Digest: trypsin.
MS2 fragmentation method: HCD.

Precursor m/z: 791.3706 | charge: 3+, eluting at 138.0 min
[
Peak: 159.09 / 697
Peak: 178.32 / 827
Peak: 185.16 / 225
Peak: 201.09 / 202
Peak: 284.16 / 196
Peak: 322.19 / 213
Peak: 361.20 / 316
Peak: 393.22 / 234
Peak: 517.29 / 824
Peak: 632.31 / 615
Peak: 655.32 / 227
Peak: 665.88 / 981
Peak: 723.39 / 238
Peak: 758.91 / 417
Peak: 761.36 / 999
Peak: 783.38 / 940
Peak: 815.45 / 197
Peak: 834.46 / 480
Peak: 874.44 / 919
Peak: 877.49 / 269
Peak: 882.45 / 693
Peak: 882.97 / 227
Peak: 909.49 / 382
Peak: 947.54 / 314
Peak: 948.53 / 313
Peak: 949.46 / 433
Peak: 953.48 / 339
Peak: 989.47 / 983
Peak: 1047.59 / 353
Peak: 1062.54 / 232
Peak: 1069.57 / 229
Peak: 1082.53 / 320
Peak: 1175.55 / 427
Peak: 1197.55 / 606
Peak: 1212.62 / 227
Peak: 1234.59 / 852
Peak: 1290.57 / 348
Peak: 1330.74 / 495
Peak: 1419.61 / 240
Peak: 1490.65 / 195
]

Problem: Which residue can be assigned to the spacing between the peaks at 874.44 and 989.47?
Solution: The spacing comes out at 115.03. That corresponds to aspartate (D), residue mass 115.03.

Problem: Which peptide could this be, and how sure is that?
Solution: ALHAFDQVAEDWDLEDGVWR, probability 99%

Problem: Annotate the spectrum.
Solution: 361.20 [y2], 517.29 [y4], 632.31 [y5], 761.36 [y6], 874.44 [y7], 989.47 [y8], 1175.55 [y9], 1290.57 [y10], 1419.61 [y11], 1490.65 [y12], 322.19 [b3], 393.22 [b4], 655.32 [b6], 783.38 [b7], 882.45 [b8], 953.48 [b9], 1082.53 [b10], 1197.55 [b11], 201.09 [AE internal], 159.09 [imm. W]
Probably mixed in: KIATAEYDGLGDISTLADPSVVAHLIETHK/4 at m/z 791.92, with 877.49 [y7], 948.53 [y8], 949.46 [b9], 1047.59 [y9], 1062.54 [b10], 1234.59 [b12], 1330.74 [y12]